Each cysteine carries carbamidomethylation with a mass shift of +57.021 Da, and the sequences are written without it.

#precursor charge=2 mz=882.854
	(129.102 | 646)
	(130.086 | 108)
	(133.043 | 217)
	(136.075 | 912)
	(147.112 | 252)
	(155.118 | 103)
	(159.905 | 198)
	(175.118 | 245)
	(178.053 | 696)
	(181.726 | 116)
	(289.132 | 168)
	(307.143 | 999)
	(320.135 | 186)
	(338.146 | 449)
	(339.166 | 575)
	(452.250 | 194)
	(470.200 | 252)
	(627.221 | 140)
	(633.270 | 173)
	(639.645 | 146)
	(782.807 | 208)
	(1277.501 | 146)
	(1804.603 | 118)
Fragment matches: y2 at 307.143 | immonium Y at 136.075 | y1-H2O at 129.102 | b3 at 338.146 | y1 at 147.112 | y3 at 470.200 | immonium C(cam) at 133.043 | y11²⁺ at 782.807 | b3-H2O at 320.135 | y4 at 633.270 | y2-H2O at 289.132 | b10-H2O at 1277.501 | b5 at 627.221 | y1-NH3 at 130.086
Interpretation: AEHCEQEFTYYCK
Probability: 99%
Alternative assignments: nothing close
Mods: only the fixed ones
Chemical formula: C76H105N19O26S2
Monoisotopic mass: 1763.6920 Da
Backbone bonds with an ion: 7 of 12
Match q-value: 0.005
Protein match: Contactin-associated protein-like 4 (CNTNAP4, Q9C0A0)
Protein positions: 673-685
Precursor neutral mass: 1763.693 Da
Stretches of unproven order: A1-E2, C4-E5, Q6-T9

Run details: Source species: Homo sapiens. Recorded for this sample: material: cerebrospinal fluid. Digest: trypsin. Instrument | Q Exactive. The peak lists were processed by MaxQuant, which moves fragments of known charge to their 1+ m/z.